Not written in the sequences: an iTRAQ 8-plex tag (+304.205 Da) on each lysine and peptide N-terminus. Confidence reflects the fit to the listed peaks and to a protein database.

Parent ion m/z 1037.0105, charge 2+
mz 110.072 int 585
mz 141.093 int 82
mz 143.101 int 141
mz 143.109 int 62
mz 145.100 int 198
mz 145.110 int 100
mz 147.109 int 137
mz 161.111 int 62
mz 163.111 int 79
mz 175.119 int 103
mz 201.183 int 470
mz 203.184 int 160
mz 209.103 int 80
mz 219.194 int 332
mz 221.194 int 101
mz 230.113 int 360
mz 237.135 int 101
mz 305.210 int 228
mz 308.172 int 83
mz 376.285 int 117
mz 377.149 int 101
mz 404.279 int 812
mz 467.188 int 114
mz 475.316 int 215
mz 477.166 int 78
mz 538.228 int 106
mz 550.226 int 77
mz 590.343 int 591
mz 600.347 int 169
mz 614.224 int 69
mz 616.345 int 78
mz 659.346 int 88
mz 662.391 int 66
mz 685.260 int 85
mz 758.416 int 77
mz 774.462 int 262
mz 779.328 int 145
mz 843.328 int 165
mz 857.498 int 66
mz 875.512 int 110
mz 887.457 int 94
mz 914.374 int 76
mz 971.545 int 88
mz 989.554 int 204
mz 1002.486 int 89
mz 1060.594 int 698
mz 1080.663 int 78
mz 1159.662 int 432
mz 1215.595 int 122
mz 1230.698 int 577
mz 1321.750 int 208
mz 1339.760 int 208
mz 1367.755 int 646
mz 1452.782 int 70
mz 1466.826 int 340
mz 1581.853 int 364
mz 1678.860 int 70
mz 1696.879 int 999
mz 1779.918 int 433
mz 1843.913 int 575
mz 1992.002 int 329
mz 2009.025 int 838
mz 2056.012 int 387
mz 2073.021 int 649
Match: VADALTNAVAHVDDM(+15.99)PN (0.99)
Calculated mass: 2072.0151 Da | Error: -4.2 ppm | Bonds covered: 14 of 16 | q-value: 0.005 | Cleavage: one end was not made by the enzyme
What each peak is:
| m/z | ion |
|---|---|
| 110.07 | imm H |
| 209.10 | internal AH |
| 230.11 | y(2) |
| 237.14 | internal HV |
| 305.21 | tag ion |
| 308.17 | internal VAH |
| 376.29 | a(1) |
| 377.15 | y(3) |
| 404.28 | b(1) |
| 467.19 | internal HVDD |
| 475.32 | b(2) |
| 477.17 | internal VDDM(+15.99) |
| 590.34 | b(3) |
| 774.46 | b(5) |
| 779.33 | y(7)-CH4SO |
| 843.33 | y(7) |
| 857.50 | b(6)-H2O |
| 875.51 | b(6) |
| 914.37 | y(8) |
| 971.55 | b(7)-H2O |
| 989.55 | b(7) |
| 1060.59 | b(8) |
| 1159.66 | b(9) |
| 1230.70 | b(10) |
| 1339.76 | a(11) |
| 1367.76 | b(11) |
| 1466.83 | b(12) |
| 1581.85 | b(13) |
| 1678.86 | b(14)-H2O |
| 1696.88 | b(14) |
| 1779.92 | b(15)-CH4SO |
| 1843.91 | b(15) |
| 2073.02 | precursor |

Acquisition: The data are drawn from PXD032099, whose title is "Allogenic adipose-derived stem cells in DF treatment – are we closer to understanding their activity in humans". Organism(s): Homo sapiens. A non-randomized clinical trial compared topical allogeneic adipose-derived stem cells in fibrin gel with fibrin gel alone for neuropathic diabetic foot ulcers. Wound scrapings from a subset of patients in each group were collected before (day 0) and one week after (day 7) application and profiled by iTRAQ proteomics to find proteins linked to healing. Proteolysis: trypsin. Acquisition was done on Q Exactive. The peak lists were processed by MaxQuant, which moves fragments of known charge to their 1+ m/z.